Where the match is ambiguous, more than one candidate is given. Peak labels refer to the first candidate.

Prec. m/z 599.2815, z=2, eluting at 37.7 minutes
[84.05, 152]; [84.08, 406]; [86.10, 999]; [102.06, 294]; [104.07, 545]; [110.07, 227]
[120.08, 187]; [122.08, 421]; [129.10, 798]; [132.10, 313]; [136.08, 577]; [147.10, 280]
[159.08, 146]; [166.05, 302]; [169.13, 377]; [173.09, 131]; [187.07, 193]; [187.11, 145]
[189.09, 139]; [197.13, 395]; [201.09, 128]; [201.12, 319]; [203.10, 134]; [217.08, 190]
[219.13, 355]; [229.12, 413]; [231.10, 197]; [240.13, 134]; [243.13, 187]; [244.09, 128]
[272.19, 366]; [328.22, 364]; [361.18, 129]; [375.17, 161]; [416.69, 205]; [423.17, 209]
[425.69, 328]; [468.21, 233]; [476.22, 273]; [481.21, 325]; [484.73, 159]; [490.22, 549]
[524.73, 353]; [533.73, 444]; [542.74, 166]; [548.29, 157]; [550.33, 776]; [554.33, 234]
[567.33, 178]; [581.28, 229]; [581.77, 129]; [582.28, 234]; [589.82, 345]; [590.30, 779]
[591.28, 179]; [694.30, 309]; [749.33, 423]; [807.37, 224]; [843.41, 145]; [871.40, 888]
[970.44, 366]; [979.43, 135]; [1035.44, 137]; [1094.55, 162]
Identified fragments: y1 +L (132.10), y2 +S (219.13), b5 (749.33), b5++ (375.17), b6++ +T (425.69), b7 +E (979.43), b7++ (490.22), b8++ +S (533.73), y2-H2O (201.12), b6-H2O++ (416.69), b7-H2O++ (481.21), b8-H2O++ (524.73), immonium E-H2O (84.05), immonium L/I (86.10), immonium E (102.06), immonium H (110.07), immonium Y (136.08)
Plausible peptides:
1. YERYHTESL (prob. 98%)
PTMs: none
Elemental formula: C53H76N14O18
Theoretical neutral mass: 1196.5462 Da
Precursor error: +1.9 ppm
Cleavages seen: 4 of 8

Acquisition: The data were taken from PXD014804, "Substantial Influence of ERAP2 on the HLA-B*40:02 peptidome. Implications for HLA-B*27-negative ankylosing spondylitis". The sample originates from Homo sapiens. Conditions of this sample: strain: HMy2.C1R transfected with HLA-B*40:02; material: B lymphoblastoid cells; extract: HLA class I-bound peptides (W6/32 immunoaffinity, acid elution). The spectra come from peptides that were not subjected to protease digestion. Instrument: Q Exactive (fragmentation by HCD).